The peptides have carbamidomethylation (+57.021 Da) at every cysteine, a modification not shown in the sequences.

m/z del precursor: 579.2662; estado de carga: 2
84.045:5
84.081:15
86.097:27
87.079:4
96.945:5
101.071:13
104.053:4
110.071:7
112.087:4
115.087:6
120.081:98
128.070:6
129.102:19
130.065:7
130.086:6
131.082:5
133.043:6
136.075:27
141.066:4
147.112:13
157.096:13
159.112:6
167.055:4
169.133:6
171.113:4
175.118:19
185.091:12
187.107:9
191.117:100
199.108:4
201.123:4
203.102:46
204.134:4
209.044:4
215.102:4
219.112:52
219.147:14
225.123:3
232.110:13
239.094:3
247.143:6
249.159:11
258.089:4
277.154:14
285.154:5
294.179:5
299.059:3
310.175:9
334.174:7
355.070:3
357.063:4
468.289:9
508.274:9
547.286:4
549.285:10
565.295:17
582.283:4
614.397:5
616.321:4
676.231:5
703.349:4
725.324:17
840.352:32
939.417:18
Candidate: AFVDCGPTYK (confident, 99%)
PTMs: only the fixed ones
Molecular formula: C52H76N12O16S
Precursor mass error: -3.8 ppm
Intensity explained: 60%
Backbone bonds with an ion: 7 of 9
Species: Nitrospira moscoviensis
Precursor neutral mass: 1156.518 Da
Fragment annotation:
| m/z | ion |
|---|---|
| 147.112 | y1 +K |
| 310.175 | y2 +Y |
| 508.274 | y4 +PT |
| 565.295 | y5 +G |
| 725.324 | y6 +C |
| 840.352 | y7 +D |
| 939.417 | y8 +V |
| 219.112 | b2 +AF |
| 129.102 | y1-H2O |
| 130.086 | y1-NH3 |
| 547.286 | y5-H2O |
| 191.117 | a2 |
| 171.113 | internal PT-CO |
| 187.107 | internal VD-CO |
| 199.108 | internal PT |
| 215.102 | internal VD |
| 219.147 | internal FV-CO |
| 247.143 | internal FV |
| 84.081 | K-NH3 immonium |
| 120.081 | F immonium |
| 133.043 | C(cam) immonium |
| 136.075 | Y immonium |

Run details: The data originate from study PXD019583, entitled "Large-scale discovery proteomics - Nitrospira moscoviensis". Origin (species): Nitrospira moscoviensis. Sample conditions: run type: fraction series; strain: M-1; genome: NZ_CP011801.1; material: cells; medium: NOB mineral salts medium with nitrite; setting: membrane bioreactor, steady state; extract: soluble protein fraction, high pH reversed-phase fractionated; fraction: high pH fraction 3. The sample was digested using trypsin. MS instrument: Q Exactive.